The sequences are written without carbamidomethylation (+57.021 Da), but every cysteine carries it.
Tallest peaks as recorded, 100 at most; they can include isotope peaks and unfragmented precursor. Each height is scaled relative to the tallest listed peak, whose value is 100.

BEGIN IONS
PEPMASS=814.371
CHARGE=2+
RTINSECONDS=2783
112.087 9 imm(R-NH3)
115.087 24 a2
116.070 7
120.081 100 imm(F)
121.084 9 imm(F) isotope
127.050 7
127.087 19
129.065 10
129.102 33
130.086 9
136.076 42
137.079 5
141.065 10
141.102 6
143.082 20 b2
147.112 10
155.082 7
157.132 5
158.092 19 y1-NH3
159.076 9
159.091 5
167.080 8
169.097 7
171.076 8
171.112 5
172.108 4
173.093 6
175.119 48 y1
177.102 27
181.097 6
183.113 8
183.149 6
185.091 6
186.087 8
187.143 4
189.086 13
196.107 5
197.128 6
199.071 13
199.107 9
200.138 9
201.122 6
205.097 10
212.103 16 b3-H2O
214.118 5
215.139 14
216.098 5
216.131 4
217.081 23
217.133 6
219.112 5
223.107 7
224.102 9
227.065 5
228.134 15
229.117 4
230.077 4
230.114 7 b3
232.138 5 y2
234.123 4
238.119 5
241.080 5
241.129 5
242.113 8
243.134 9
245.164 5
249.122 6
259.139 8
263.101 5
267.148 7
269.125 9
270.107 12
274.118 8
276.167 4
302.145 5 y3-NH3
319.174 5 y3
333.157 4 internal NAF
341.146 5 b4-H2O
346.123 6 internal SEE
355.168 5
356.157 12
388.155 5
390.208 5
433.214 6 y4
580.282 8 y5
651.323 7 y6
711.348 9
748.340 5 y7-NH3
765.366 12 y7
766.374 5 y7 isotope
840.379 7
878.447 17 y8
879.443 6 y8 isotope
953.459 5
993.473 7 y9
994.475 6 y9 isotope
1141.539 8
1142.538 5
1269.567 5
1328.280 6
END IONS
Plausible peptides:
#1 AASEEFDLNAFNSGR, very high
PTMs: none
Explained intensity: 36%
Backbone bonds with an ion: 11 of 14
Residues whose order the peaks leave open: E4-F6

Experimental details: Digestion enzyme: trypsin. Ion dissociation was performed by HCD.